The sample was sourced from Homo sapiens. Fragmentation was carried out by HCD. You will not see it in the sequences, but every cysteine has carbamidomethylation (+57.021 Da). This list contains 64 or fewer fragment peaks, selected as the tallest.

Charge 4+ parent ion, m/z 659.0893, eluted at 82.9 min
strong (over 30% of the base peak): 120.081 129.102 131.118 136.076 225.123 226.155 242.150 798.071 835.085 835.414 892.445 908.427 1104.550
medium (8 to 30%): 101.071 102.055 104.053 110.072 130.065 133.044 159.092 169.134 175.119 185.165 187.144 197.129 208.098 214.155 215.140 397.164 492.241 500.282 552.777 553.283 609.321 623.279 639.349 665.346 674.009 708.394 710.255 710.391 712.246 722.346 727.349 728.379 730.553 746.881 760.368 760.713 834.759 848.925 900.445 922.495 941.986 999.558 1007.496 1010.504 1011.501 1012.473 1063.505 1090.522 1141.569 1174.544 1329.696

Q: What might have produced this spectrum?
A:
1. LQLVCHVSGFYPKPVWVMWMR [99%]

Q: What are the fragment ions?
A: y8 (1104.550), b2 (242.150), internal PK (226.155), y19+++ (798.071), imm(Y) (136.076), imm(F) (120.081), y6 (908.427), y14++ (892.445), b2-NH3 (225.123), y4 (623.279), y16++ (1010.504), y5 (722.346), y17+++ (727.349), imm(Q) (101.071), internal PV (197.129), y3 (492.241), internal PV-CO (169.134), imm(W) (159.092), imm(M) (104.053), y10++ (665.346), imm(H) (110.072), y15++ (941.986), y10 (1329.696), y8++ M+1 (553.283), y8++ (552.777), y18+++ (760.368), y7 (1007.496), a2 (214.155), y1 (175.119), y17++ (1090.522), internal VCH (397.164), y16+++ (674.009), y13++ (848.925), imm(C(cam)) (133.044), b10 (1141.569), y11++ (746.881)

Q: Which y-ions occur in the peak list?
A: y1, y3, y4, y5, y6, y7, y8, y10, y11, y13, y14, y15, y16, y17, y18 and y19.

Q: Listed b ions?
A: b2 and b10.

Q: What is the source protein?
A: T-cell surface glycoprotein CD1a (CD1A, P06126), residues 219 to 239 (other genes whose proteins hold it: 2).

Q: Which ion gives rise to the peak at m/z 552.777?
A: For m/z 552.777, the assignment is y8++: the last 8 residues (PVWVMWMR), charge 2+.